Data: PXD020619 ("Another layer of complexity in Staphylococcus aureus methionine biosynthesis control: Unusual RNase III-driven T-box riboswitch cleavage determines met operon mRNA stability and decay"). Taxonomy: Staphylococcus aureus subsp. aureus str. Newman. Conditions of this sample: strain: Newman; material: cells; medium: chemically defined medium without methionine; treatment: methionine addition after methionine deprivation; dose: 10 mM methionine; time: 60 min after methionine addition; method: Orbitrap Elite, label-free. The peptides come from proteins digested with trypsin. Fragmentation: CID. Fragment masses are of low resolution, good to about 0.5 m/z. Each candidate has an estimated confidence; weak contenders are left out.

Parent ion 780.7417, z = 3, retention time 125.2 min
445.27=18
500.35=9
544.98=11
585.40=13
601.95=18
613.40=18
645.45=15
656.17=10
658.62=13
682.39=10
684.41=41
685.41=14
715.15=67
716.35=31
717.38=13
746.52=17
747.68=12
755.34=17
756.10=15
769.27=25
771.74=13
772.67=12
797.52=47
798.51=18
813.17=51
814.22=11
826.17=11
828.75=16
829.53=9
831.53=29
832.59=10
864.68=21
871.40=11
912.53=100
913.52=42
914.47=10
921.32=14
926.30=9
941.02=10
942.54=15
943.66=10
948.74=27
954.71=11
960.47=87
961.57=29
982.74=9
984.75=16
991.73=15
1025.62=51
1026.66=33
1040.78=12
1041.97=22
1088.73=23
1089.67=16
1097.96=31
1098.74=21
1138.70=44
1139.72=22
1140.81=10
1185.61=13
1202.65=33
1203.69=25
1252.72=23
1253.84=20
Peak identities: 445.27 (y4+); 645.45 (y6+); 831.53 (y8+); 960.47 (y9+); 544.98 (y10++); 1202.65 (y11+); 601.95 (y11++); 658.62 (y12++); 715.15 (y13++); 864.68 (y16++); 921.32 (y17++); 1041.97 (y19++); 500.35 (b4+); 613.40 (b5+); 684.41 (b6+); 797.52 (b7+); 912.53 (b8+); 1025.62 (b9+); 1138.70 (b10+); 1252.72 (b11+); 813.17 (b14++); 948.74 (b17++); 1040.78 (b19++); 1097.96 (b20++); 942.54 (y9-H2O+); 1185.61 (y11-NH3+); 585.40 (a5+); 1088.73 (y10+ or b20-H2O++); 685.41 (b6+ isotope); 798.51 (b7+ isotope); 832.59 (y8+ isotope); 913.52 (b8+ isotope); 943.66 (y9-H2O+ isotope); 961.57 (y9+ isotope); 1026.66 (b9+ isotope); 1139.72 (b10+ isotope); 1203.69 (y11+ isotope); 1253.84 (b11+ isotope)
Possible identities: {"M[+15.9949]E[-18.0106]LQLAIDLLNKEDAAELANK": "90%"}
Chemical formula: C101H170N26O35S
Monoisotopic mass: 2339.2043 Da
Precursor mass error: -0.4 ppm
Explained intensity: 75%
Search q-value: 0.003
Protein match: 3-hexulose-6-phosphate synthase (SAV0570, Q99W39)
Protein positions: 1-21
Taxon: Staphylococcus aureus
Order taken from the database: M1-E2, L3-Q4, A16-E17, L18-A19